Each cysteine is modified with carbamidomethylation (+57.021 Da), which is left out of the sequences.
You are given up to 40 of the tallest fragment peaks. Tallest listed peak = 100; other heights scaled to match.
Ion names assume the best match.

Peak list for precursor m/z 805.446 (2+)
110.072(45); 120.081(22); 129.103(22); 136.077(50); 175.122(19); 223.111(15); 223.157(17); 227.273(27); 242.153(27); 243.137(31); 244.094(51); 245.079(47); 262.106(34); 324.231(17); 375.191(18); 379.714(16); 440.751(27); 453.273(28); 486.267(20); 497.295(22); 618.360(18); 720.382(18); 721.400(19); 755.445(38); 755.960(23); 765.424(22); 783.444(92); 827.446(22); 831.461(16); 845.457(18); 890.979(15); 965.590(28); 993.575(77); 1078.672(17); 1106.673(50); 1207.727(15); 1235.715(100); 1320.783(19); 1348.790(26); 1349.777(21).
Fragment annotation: 262.106: y2 +QD | 375.191: y3 +L | 827.446: y7 | 486.267: b4 | 783.444: b7 +PSL | 440.751: b8^2 +P | 993.575: b9 +L | 497.295: b9^2 | 1106.673: b10 +L | 1235.715: b11 +E | 618.360: b11^2 | 1348.790: b12 +L | 244.094: y2-H2O | 245.079: y2-NH3 | 765.424: b7-H2O | 755.445: a7 | 965.590: a9 | 1078.672: a10 | 242.153: internal-LQ | 243.137: internal-LE | 324.231: internal-LPL | 453.273: internal-PLLE
Putative IDs:
1. TLRDPSLPLLELQD (prob. 99%)
Mods: none; Share of listed intensity explained: 67%; Cleavages seen: 7 of 13; Source protein: Acetyl-CoA carboxylase 1 (ACACA, Q13085); Position in protein: 888-901; Species: Homo sapiens; Order taken from the database: T1-D4, P5-L7, Q13-D14

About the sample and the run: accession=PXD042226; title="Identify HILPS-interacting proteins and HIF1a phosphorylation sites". The sample is from Homo sapiens. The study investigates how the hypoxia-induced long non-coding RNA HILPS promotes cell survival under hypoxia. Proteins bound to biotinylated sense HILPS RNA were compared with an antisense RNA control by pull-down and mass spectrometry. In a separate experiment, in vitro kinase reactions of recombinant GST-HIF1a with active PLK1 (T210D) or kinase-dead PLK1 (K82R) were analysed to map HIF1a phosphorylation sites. Recorded for this sample: material: RNA pull-down eluate; treatment: bait: biotinylated antisense HILPS RNA (control). Cleavage enzyme: trypsin. Spectra were acquired by HCD fragmentation; the instrument was Q Exactive.